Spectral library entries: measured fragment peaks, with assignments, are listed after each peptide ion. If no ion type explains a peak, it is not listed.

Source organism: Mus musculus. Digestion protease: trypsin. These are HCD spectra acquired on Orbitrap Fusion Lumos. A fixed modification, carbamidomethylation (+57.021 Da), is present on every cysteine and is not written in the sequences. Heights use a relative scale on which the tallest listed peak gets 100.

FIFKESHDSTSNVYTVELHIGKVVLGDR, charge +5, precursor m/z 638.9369
[171.149, 4] = VV-CO internal
[175.118, 8] = y1
[199.142, 6] = VV internal
[233.165, 28] = a2
[251.150, 5] = LH internal
[261.160, 12] = b2
[347.167, 13] = y3
[380.192, 4] = ELH internal
[460.252, 25] = y4
[502.743, 4] = b8 2+
[547.326, 16] = y10 2+
[559.318, 15] = y5
[587.782, 4] = b10-H2O 2+
[603.870, 15] = y11 2+
[631.295, 9] = b11-H2O 2+
[635.534, 8] = p-NH3 5+
[635.732, 8] = p-NH3 5+ isotope
[658.387, 9] = y6
[668.392, 29] = y12 2+
[688.316, 23] = b12-H2O 2+
[697.322, 61] = b12 2+
[717.925, 37] = y13 2+
[737.852, 5] = b13-H2O 2+
[738.349, 7] = b13-NH3 2+
[746.857, 42] = b13 2+
[759.446, 5] = y14-H2O 2+
[768.448, 100] = y14 2+
[828.391, 6] = b14 2+
[840.979, 7] = y15-H2O 2+
[843.505, 35] = y8
[849.977, 45] = y15 2+
[869.909, 6] = b15-H2O 2+
[899.511, 4] = y16 2+
[956.583, 19] = y9
[1093.641, 10] = y10
Confidence in the match: firm, 99%

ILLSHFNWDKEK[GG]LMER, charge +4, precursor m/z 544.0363
[159.092, 5] = immonium W
[175.118, 10] = y1
[199.180, 49] = a2
[225.097, 9] = SH internal
[227.175, 18] = b2
[262.118, 5] = FN internal
[304.161, 5] = y2
[320.170, 5] = LSH-H2O internal
[338.183, 8] = LSH internal
[435.202, 11] = y3
[485.249, 5] = LSHF internal
[524.283, 13] = y7 2+
[548.284, 12] = y4
[582.950, 51] = y12 3+
[611.957, 41] = y13 3+
[649.656, 100] = y14 3+
[674.832, 10] = y9 2+
[687.349, 68] = y15 3+
[723.340, 4] = y10-NH3 2+
[731.852, 22] = y10 2+
[790.416, 13] = y5
[796.881, 5] = y11-NH3 2+
[805.392, 53] = y11 2+
[873.921, 17] = y12 2+
[908.930, 5] = y13-NH3 2+
[917.437, 43] = y13 2+
[919.458, 15] = y6
[973.981, 5] = y14 2+
[974.480, 9] = y14 2+ isotope
[1162.573, 5] = y8
Confidence in the match: firm, 99%

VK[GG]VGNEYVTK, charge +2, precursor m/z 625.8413
[129.102, 11] = y1-H2O
[130.086, 4] = y1-NH3
[136.075, 4] = immonium Y
[147.112, 8] = y1
[230.149, 4] = y2-H2O
[248.159, 25] = y2
[271.139, 64] = VGN internal
[314.219, 3] = a2
[325.187, 3] = b2-NH3
[342.214, 26] = b2
[347.229, 9] = y3
[400.179, 2] = VGNE internal
[413.285, 3] = a3
[441.282, 11] = b3
[464.177, 3] = GNEY internal
[510.292, 8] = y4
[576.306, 23] = y9 2+
[617.321, 3] = p-NH3 2+
[639.330, 3] = y5
[741.385, 5] = b6
[753.377, 5] = y6
[810.394, 55] = y7
[891.452, 3] = y8-H2O
[904.446, 8] = b7
[909.468, 100] = y8
[1003.524, 6] = b8
[1151.596, 5] = y9
Confidence in the match: firm, 99%

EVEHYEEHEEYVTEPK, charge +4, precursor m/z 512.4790
[201.123, 4] = a2
[203.102, 2] = TE-CO internal
[211.107, 1] = b2-H2O
[226.154, 6] = y2-H2O
[231.096, 3] = TE internal
[237.630, 2] = y4 2+
[244.165, 52] = y2
[267.109, 3] = EH internal
[355.198, 11] = y3-H2O
[373.207, 2] = y3
[422.154, 1] = YEE internal
[456.250, 1] = y4-H2O
[474.256, 41] = y4
[477.205, 5] = b4-H2O
[518.211, 10] = b8-H2O 2+
[563.915, 2] = y13 3+
[573.321, 7] = y5
[582.732, 19] = b9-H2O 2+
[606.934, 2] = y14 3+
[639.950, 1] = y15 3+
[640.271, 3] = b5-H2O
[647.250, 100] = b10-H2O 2+
[656.254, 5] = b10 2+
[728.784, 38] = b11-H2O 2+
[736.382, 3] = y6
[737.785, 3] = b11 2+
[769.312, 4] = b6-H2O
[776.837, 3] = y12 2+
[778.322, 2] = b12-H2O 2+
[898.348, 6] = b7-H2O
[1035.402, 4] = b8-H2O
[1293.480, 4] = b10-H2O
Confidence in the match: firm, 99%

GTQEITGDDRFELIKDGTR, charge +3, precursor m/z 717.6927
[158.092, 3] = y1-NH3
[159.077, 4] = b2
[175.119, 6] = y1
[258.108, 10] = QE internal
[269.125, 12] = b3-H2O
[287.135, 5] = b3
[333.188, 23] = y3
[388.181, 3] = a4
[398.168, 4] = b4-H2O
[399.152, 3] = b4-NH3
[416.178, 17] = b4
[448.216, 5] = y4
[529.257, 3] = b5
[558.294, 2] = y5-H2O
[576.308, 9] = y5
[612.305, 3] = b6-H2O
[617.847, 11] = y10 2+
[675.359, 27] = y11 2+
[689.392, 4] = y6
[711.693, 4] = p-H2O 3+
[732.870, 3] = y12 2+
[733.371, 4] = y12 2+ isotope
[761.388, 33] = y13 2+
[802.474, 5] = y7
[802.901, 5] = y14-H2O 2+
[811.910, 100] = y14 2+
[859.445, 4] = y15-H2O 2+
[868.453, 64] = y15 2+
[923.967, 13] = y16-H2O 2+
[932.970, 60] = y16 2+
[988.488, 16] = y17-NH3 2+
[997.002, 19] = y17 2+
Confidence in the match: firm, 99%